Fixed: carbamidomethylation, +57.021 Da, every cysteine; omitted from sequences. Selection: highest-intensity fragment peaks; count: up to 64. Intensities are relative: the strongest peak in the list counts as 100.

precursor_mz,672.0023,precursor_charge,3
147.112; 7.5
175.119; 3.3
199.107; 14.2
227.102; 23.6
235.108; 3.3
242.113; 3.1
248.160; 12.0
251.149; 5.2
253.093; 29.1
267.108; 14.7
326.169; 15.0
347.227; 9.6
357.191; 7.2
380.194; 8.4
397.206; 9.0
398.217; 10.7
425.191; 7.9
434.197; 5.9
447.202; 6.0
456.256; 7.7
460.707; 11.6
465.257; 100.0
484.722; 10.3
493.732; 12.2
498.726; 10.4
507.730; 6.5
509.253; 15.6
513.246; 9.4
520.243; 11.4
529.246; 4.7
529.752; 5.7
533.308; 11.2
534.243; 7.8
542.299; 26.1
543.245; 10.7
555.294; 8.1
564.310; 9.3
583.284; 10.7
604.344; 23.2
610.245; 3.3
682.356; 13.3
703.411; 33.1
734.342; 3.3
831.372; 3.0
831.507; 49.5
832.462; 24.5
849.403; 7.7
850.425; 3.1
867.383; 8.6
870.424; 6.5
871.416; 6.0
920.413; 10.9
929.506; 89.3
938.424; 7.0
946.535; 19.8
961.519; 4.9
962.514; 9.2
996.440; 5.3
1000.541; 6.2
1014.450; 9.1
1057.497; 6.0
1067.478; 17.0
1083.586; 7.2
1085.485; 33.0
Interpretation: EKDHIEDFAPEVAWVTK
Match confidence: very strong
PTMs: none
Chemical formula: C92H136N22O29
Theoretical neutral mass: 2012.9844 Da
Mass error: +0.4 ppm
Share of listed intensity explained: 67%
Backbone bonds with an ion: 10 of 16
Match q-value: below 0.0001
Species: Nezara viridula
Precursor neutral mass: 2012.985 Da
Residues the ladder does not order: E1-D7
Fragment annotation: y1 at 147.112; int. PE-CO at 199.107; int. PE at 227.102; y2 at 248.160; int. HI at 251.149; int. DH at 253.093; int. PEV at 326.169; y3 at 347.227; int. VAW at 357.191; int. HIE at 380.194; int. APEV at 397.206; b7-H2O(2+) at 425.191; b7(2+) at 434.197; y8-H2O(2+) at 456.256; y8(2+) at 465.257; b8-H2O(2+) at 498.726; b8(2+) at 507.730; y4 at 533.308; b9-H2O(2+) at 534.243; b9(2+) at 543.245; int. PEVAW at 583.284; y5 at 604.344; int. PEVAWV at 682.356; y6 at 703.411; b6-H2O at 734.342; y7 at 832.462; b7 at 867.383; y15-NH3(2+) at 870.424; y8 at 929.506; b8-H2O at 996.440; y9 at 1000.541; b8 at 1014.450; a9 at 1057.497; b9-H2O at 1067.478; b9 at 1085.485

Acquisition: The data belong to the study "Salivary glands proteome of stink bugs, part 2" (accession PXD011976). Organism: Nezara viridula. Recorded for this sample: material: salivary glands; sex and stage: mature female; extract: soluble protein extract, trypsin digest. Cleaved with trypsin. Instrument used: Q Exactive Plus.